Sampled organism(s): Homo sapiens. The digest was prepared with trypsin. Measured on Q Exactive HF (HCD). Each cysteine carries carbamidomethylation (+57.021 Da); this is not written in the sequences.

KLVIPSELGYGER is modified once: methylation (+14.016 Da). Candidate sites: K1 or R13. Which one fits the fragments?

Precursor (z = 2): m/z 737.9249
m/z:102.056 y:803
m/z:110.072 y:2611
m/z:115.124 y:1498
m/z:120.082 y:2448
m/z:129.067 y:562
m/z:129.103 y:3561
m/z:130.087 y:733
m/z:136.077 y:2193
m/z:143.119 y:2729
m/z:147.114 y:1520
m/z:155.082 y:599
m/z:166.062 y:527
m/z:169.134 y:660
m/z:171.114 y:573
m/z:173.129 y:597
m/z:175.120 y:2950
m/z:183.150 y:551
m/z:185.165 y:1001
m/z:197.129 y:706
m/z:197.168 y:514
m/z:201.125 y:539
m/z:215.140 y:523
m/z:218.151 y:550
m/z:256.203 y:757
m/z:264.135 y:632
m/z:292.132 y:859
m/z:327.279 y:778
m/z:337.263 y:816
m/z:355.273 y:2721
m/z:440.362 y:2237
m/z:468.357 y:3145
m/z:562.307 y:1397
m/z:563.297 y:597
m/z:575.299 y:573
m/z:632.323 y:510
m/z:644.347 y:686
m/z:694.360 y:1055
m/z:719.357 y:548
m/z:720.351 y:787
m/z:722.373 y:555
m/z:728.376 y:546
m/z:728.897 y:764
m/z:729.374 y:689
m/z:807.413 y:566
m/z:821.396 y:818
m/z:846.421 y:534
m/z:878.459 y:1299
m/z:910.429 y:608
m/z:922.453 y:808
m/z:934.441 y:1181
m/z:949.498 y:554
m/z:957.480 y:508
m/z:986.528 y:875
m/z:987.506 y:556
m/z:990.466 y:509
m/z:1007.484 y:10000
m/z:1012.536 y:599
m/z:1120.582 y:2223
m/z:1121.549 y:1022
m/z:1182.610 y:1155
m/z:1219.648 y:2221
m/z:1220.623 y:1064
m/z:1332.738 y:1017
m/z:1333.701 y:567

The location is K1: K[Methyl]LVIPSELGYGER. A modification at K1 accounts for y1+ at 175.120, b4+ at 468.357 and y9+ at 1007.484, whereas one at R13 does not.

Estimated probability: 90%
Interpreted peaks: {"102.056": "imm(E)", "115.124": "a1+", "136.077": "imm(Y)", "143.119": "int. LG-CO", "171.114": "int. LG", "175.120": "y1+", "256.203": "b2+", "327.279": "a3+", "337.263": "b3-H2O+", "355.273": "b3+", "440.362": "a4+", "468.357": "b4+", "694.360": "y6+", "910.429": "y8+", "990.466": "y9-NH3+", "1007.484": "y9+", "1120.582": "y10+", "1219.648": "y11+", "1332.738": "y12+"}